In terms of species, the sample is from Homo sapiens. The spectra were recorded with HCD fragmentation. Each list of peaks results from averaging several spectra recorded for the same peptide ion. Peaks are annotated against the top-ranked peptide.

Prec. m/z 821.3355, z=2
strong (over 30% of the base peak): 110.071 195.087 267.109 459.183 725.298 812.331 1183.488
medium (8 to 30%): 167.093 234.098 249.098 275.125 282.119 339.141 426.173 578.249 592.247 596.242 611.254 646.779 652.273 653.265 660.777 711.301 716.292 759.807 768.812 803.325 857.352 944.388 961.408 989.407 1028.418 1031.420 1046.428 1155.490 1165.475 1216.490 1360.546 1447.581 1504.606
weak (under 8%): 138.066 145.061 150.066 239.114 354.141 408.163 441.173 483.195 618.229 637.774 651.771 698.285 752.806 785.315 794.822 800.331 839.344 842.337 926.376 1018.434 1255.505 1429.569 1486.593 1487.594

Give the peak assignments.
ion	m/z
immonium H	110.071
internal GS	145.061
a2	167.093
b2	195.087
internal HE-CO	239.114
internal HE-H2O	249.098
internal HE	267.109
internal HH	275.125
b3	282.119
b4	339.141
internal HES	354.141
b5-H2O	408.163
b5	426.173
y4-H2O	441.173
y4	459.183
b6	483.195
b13^2	592.247
y5	596.242
b7	611.254
b14-H2O^2	651.771
y13^2	652.273
y6	653.265
b14^2	660.777
b8	698.285
b15-H2O^2	716.292
b15^2	725.298
y16^2	752.806
b16-H2O^2	759.807
b16^2	768.812
b9	785.315
y7	800.331
p-H2O^2	812.331
y8-H2O	839.344
b10	842.337
y8	857.352
y9-H2O	926.376
y9	944.388
a11	961.408
b11	989.407
a12	1018.434
b12-H2O	1028.418
y10	1031.420
b12	1046.428
a13	1155.490
b13-H2O	1165.475
b13	1183.488
y12	1216.490
y14	1360.546
y15-H2O	1429.569
y15	1447.581
y16-H2O	1486.593
y16-H2O iso1	1487.594
y16	1504.606

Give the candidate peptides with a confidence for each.
HGSGSGQSSGFGHHESS
Probability correct: 0.99

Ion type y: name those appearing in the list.
y4, y5, y6, y7, y8, y9, y10, y12, y13, y14, y15 and y16.

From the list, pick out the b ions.
b2, b3, b4, b5, b6, b7, b8, b9, b10, b11, b12, b13, b14, b15 and b16.

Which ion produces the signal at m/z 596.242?
The ion at m/z 596.242 is y5, corresponding to the last 5 residues (HHESS), charge 1+.